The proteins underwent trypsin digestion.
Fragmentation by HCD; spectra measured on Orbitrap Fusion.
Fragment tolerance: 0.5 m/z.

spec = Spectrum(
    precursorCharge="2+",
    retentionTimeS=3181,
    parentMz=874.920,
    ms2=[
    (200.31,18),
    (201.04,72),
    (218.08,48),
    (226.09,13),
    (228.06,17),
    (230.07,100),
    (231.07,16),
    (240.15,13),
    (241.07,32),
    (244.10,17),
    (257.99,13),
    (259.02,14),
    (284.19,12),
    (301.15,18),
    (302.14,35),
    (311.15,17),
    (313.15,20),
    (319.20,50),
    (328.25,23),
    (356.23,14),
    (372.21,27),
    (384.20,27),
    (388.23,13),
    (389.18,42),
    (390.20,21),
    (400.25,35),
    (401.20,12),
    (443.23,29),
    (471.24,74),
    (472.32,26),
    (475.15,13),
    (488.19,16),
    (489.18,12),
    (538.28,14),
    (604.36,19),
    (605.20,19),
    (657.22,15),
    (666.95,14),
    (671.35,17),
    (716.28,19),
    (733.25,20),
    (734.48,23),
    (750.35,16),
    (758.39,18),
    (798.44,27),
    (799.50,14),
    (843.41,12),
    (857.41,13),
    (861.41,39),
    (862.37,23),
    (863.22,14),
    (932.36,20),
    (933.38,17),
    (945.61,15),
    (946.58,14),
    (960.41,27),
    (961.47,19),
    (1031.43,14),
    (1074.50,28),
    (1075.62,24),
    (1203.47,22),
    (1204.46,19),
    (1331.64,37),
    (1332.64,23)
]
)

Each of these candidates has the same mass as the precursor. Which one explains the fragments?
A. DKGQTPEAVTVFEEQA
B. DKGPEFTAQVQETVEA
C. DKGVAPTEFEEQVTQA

C

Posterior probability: 99%
Matched peaks: y2 (218.08), b2-H2O (226.09), b2 (244.10), b3-NH3 (284.19), b3 (301.15), y3-NH3 (302.14), y3 (319.20), a4 (372.21), b4 (400.25), a5 (443.23), b5 (471.24), b5 iso1 (472.32), b8 (798.44), b8 iso1 (799.50), b9 (945.61), b10 (1074.50), b11 (1203.47), b11 iso1 (1204.46), b12 (1331.64)